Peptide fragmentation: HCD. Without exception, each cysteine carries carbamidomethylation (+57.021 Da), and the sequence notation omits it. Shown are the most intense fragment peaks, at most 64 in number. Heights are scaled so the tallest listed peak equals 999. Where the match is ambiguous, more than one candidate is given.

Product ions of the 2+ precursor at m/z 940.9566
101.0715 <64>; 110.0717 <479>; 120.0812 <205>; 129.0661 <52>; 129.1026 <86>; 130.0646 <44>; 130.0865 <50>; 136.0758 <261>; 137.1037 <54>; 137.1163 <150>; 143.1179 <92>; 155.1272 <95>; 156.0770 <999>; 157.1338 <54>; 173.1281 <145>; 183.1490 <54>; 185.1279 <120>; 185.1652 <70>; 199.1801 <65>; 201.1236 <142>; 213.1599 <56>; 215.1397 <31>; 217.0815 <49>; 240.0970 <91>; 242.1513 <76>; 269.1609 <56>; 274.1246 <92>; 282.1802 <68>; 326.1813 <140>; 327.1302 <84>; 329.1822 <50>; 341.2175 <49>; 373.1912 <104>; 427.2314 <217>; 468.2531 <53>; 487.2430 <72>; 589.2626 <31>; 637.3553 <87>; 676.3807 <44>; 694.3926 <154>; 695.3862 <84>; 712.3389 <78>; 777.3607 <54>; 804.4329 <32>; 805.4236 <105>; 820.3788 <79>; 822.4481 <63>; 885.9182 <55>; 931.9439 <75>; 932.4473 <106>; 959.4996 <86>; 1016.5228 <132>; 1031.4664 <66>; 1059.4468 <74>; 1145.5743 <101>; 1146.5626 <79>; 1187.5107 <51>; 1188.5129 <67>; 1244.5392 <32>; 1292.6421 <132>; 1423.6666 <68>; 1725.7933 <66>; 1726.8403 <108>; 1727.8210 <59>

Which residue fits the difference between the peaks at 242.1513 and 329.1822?
The gap comes to 87.0309. The residue that fits is serine (S), residue mass 87.0320.

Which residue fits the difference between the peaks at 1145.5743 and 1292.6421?
Between the peaks lies a gap of 147.0678, matching phenylalanine (F), for which the residue mass is 147.0684.

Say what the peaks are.
y1 +H = 156.0770, y2 +I = 269.1609, y3 +G = 326.1813, y4 +T = 427.2314, y6 +PI = 637.3553, y7 +G = 694.3926, y8 +Q = 822.4481, y9 +H = 959.4996, y10 +G = 1016.5228, y11 +E = 1145.5743, y12 +F = 1292.6421, y13 +M = 1423.6666, y13^2 = 712.3389, y15^2 +SE = 820.3788, b2 +AG = 129.0661, b3 +I = 242.1513, b4 +S = 329.1822, b6 +EM = 589.2626, b10 = 1059.4468, b11 +Q = 1187.5107, b12 +G = 1244.5392, b17 = 1725.7933, y7-H2O = 676.3807, y8-H2O = 804.4329, y8-NH3 = 805.4236, a2 = 101.0715, a10 = 1031.4664, prec-H2O^2 = 931.9439, prec-NH3^2 = 932.4473, int. IS-CO = 173.1281, int. IS = 201.1236, int. IT = 215.1397, int. SE = 217.0815, imm. H = 110.0717, imm. F = 120.0812, b11 M+1 = 1188.5129

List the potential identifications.
AGISEMFEGHQGPITGIH
Estimated confidence: 0.99